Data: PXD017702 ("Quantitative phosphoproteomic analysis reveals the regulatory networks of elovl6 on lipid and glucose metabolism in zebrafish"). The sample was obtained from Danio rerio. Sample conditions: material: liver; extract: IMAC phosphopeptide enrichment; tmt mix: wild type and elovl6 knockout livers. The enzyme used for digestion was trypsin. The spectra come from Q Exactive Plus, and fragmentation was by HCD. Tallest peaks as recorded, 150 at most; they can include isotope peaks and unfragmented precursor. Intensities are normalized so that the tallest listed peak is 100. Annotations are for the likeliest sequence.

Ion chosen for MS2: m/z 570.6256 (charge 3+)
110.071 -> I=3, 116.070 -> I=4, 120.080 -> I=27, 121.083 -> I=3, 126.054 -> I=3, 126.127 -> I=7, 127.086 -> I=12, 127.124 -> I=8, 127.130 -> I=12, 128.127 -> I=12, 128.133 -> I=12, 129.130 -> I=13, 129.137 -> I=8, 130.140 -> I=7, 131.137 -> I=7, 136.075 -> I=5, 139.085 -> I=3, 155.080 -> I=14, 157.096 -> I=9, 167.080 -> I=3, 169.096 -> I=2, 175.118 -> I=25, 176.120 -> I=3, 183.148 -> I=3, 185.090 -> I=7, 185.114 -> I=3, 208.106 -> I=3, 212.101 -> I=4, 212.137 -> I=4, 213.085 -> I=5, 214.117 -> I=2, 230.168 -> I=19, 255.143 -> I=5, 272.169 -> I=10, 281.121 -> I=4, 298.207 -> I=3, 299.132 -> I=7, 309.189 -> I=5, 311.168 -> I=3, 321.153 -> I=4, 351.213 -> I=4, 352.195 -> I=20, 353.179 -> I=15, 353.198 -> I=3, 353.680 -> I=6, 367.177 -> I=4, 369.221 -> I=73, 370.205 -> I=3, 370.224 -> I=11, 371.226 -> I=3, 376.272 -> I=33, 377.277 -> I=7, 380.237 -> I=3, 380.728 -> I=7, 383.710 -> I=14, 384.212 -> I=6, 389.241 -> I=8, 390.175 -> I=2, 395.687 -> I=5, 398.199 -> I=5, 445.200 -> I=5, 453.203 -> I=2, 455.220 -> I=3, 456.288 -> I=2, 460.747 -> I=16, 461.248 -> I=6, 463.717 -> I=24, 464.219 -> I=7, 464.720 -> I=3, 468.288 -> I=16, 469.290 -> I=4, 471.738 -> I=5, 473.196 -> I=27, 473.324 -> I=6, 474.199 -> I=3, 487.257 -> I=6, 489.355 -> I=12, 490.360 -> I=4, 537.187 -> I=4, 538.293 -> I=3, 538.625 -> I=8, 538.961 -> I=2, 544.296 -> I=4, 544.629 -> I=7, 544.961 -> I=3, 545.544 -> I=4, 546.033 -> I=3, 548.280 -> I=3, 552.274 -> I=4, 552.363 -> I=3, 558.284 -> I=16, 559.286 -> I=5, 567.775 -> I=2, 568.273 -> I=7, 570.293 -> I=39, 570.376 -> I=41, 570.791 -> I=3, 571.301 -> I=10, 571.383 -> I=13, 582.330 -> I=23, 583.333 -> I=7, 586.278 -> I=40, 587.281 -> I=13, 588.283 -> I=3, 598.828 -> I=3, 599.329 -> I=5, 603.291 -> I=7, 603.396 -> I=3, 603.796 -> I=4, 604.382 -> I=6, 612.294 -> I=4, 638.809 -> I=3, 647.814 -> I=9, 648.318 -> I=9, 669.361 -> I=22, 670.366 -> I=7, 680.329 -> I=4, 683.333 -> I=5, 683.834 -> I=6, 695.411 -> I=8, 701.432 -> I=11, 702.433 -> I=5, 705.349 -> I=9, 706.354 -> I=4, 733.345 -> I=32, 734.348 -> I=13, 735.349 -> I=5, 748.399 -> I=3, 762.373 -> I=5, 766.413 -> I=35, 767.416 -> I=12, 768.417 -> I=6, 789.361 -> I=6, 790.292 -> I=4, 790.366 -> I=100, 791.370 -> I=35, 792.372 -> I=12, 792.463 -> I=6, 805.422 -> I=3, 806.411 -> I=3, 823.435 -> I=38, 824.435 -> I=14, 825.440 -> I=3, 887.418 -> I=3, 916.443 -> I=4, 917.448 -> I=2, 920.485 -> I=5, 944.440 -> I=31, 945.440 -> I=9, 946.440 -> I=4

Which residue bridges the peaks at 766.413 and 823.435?
The peaks are 57.022 apart, matching glycine (G) with residue mass 57.021.

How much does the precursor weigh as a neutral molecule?
From (m/z − 1.00728) × 3 we get 1708.855 Da.

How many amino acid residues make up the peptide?
It has 13 residues.

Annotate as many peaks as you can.
F immonium at 120.080, F immonium 13C at 121.083, reporter ion at 126.127, internal GP-CO at 127.086, reporter ion at 127.124, reporter ion at 127.130, reporter ion at 128.127, reporter ion at 128.133, reporter ion at 129.130, reporter ion at 129.137, reporter ion at 130.140, reporter ion at 131.137, Y immonium at 136.075, internal GP at 155.080, internal PS-CO at 157.096, internal PS-H2O at 167.080, y1 at 175.118, y1 13C at 176.120, internal PS at 185.090, y3++ at 185.114, internal GPG at 212.101, internal NV at 214.117, cleaved tag at 230.168, y2-NH3 at 255.143, y2 at 272.169, internal PSN-H2O at 281.121, internal PSN at 299.132, internal NVP at 311.168, y3-H2O at 351.213, y3-NH3 at 352.195, y3-NH3 13C at 353.198, y3 at 369.221, y3 13C at 370.224, y3 13C2 at 371.226, y7++ at 383.710, y7++ 13C at 384.212, internal PSNV at 398.199, a1 at 445.200, internal PGPSN at 453.203, y9++ at 460.747, y9++ 13C at 461.248, y4 at 468.288, y4 13C at 469.290, b1 at 473.196, b1 13C at 474.199, internal PGPSNV at 552.274, a2 at 558.284, a2 13C at 559.286, b2-H2O at 568.273, y5 at 582.330, y5 13C at 583.333, b2 at 586.278, b2 13C at 587.281, b2 13C2 at 588.283, y6 at 669.361, y6 13C at 670.366, a3 at 705.349, a3 13C at 706.354, b3 at 733.345, b3 13C at 734.348, b3 13C2 at 735.349, y7-H2O at 748.399, a4 at 762.373, y7 at 766.413, y7 13C at 767.416, y7 13C2 at 768.417, b4 at 790.366, b4 13C at 791.370, b4 13C2 at 792.372, y8-H2O at 805.422, y8-NH3 at 806.411, y8 at 823.435, y8 13C at 824.435, y8 13C2 at 825.440, b5 at 887.418, a6 at 916.443, a6 13C at 917.448, y9 at 920.485, b6 at 944.440, b6 13C at 945.440, b6 13C2 at 946.440

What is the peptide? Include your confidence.
[TMT6plex]-Y[Phospho]LFGPGPSNVPPR
How sure: 99%

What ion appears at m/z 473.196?
The identity of the m/z 473.196 peak is b1: the first residue (Y), charge 1+.